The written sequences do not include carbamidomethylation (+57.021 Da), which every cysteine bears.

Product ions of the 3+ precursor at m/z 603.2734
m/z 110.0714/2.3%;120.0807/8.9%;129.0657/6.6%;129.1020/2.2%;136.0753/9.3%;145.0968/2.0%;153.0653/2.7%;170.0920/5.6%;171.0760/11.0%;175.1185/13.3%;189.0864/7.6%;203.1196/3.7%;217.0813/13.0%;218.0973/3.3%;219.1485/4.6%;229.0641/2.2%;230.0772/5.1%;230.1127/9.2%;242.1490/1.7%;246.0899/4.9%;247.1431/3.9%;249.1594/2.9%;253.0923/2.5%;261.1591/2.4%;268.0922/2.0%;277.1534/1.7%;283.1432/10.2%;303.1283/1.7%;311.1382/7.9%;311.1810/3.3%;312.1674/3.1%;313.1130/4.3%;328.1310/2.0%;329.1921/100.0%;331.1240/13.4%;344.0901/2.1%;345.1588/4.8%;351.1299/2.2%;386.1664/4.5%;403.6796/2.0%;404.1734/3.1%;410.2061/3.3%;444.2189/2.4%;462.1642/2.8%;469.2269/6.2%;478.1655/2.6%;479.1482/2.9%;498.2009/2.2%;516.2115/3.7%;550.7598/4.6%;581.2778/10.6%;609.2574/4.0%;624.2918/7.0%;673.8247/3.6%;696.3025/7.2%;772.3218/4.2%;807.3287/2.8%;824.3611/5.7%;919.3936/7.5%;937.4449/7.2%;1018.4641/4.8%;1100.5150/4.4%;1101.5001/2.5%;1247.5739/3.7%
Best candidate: TDNMVFYLQDHDPGR - 0.99
PTMs: none | Monoisotopic mass: 1806.7995 Da | Error: -0.6 ppm | Share of listed intensity explained: 77% | Cleavages seen: 12 of 14 | Organism: Homo sapiens | Stretches of unproven order: T1-D2, P13-G14
Peak annotations: {"y(1) +R": 175.12, "y(3) +PG": 329.19, "y(4) +D": 444.22, "y(5) +H": 581.28, "y(6) +D": 696.30, "y(7) +Q": 824.36, "y(8) +L": 937.44, "y(8) 2+": 469.23, "y(9) +Y": 1100.52, "y(9) 2+": 550.76, "y(10) +F": 1247.57, "y(10) 2+": 624.29, "y(11) 2+ +V": 673.82, "b(2) +TD": 217.08, "b(3) +N": 331.12, "b(4) +M": 462.16, "y(3)-H2O": 311.18, "y(3)-NH3": 312.17, "y(7)-NH3": 807.33, "y(7)-H2O 2+": 403.68, "y(7)-NH3 2+": 404.17, "b(3)-H2O": 313.11, "a(2)": 189.09, "a(3)": 303.13, "NM-CO internal": 218.10, "VF-CO internal": 219.15, "DN internal": 230.08, "LQ internal": 242.15, "NM internal": 246.09, "VF internal": 247.14, "YL-CO internal": 249.16, "DH internal": 253.09, "YL internal": 277.15, "FY-CO internal": 283.14, "FY internal": 311.14, "NMV internal": 345.16, "VFY internal": 410.21, "imm H": 110.07, "imm F": 120.08, "imm Y": 136.08}

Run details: Organism(s): Homo sapiens. MS2 fragmentation method: HCD.